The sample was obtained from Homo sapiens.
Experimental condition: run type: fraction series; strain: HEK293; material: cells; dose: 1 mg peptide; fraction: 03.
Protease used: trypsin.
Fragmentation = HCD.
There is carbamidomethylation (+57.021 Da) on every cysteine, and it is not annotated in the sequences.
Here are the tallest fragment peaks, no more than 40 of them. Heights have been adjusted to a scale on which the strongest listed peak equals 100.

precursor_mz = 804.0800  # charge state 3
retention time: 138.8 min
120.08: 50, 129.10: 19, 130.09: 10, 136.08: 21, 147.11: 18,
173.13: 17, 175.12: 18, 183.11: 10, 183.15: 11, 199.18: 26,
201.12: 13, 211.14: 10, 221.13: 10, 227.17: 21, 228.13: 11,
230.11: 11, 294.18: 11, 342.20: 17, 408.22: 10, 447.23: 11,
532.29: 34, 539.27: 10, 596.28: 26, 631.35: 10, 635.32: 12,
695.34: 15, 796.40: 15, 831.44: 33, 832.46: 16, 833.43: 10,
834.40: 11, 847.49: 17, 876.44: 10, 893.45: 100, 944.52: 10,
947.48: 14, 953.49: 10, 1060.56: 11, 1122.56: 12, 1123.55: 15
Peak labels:
* 147.11 = y1
* 294.18 = y2
* 408.22 = y3
* 539.27 = y4
* 596.28 = y5
* 695.34 = y6
* 796.40 = y7
* 893.45 = y8
* 447.23 = y8²⁺
* 1122.56 = y10
* 227.17 = b2
* 342.20 = b3
* 833.43 = b8
* 947.48 = b9
* 1060.56 = b10
* 129.10 = y1-H2O
* 130.09 = y1-NH3
* 199.18 = a2
* 173.13 = internal SL-CO
* 183.11 = internal SL-H2O
* 201.12 = internal SL
* 228.13 = internal NL
* 230.11 = internal TQ
* 120.08 = imm(F)
* 1123.55 = y10 isotope
Assignment: LLDFGSLSNLQ[Deamidated]VTQPTVGMNFK, 55% / LLDFGSLSNLQVTQPTVGMNFK picked at isotope +1, 25% / LLDFGSLSNLQVTQ[Deamidated]PTVGMNFK, 20%
Source protein: Small ribosomal subunit protein eS17 (RPS17, P08708)
Location: 108-129
Species: Homo sapiens
Neutral mass: 2409.218 Da